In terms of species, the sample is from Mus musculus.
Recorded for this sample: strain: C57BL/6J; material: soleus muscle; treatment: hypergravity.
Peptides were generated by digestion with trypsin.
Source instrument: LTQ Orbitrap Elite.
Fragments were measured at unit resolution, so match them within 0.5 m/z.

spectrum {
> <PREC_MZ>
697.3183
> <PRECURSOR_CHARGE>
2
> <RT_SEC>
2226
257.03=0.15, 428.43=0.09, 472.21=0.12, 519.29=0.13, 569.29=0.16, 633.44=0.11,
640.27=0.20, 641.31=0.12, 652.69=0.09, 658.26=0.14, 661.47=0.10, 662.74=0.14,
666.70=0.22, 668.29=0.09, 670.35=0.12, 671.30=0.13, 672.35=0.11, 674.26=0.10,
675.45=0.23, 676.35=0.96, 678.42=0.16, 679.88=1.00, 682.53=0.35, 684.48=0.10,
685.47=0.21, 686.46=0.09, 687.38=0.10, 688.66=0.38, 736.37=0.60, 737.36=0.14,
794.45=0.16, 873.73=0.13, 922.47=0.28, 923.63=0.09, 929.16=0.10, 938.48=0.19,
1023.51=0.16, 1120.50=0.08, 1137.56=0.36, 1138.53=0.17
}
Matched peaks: 257.03 -> b(2)+; 472.21 -> b(4)+; 519.29 -> y(5)+; 569.29 -> y(10)++; 633.44 -> y(11)++; 640.27 -> b(5)-H2O+; 658.26 -> b(5)+; 687.38 -> a(6)+; 688.66 -> prec-H2O++; 736.37 -> y(7)+; 737.36 -> y(7)+ 13C; 922.47 -> y(8)+; 923.63 -> y(8)+ 13C; 1023.51 -> y(9)+; 1120.50 -> y(10)-NH3+; 1137.56 -> y(10)+; 1138.53 -> y(10)+ 13C
Proposed peptides:
- (cam)-AQNTWGC(cam)GSSLR	likely, 70%
Measured neutral mass: 1392.622 Da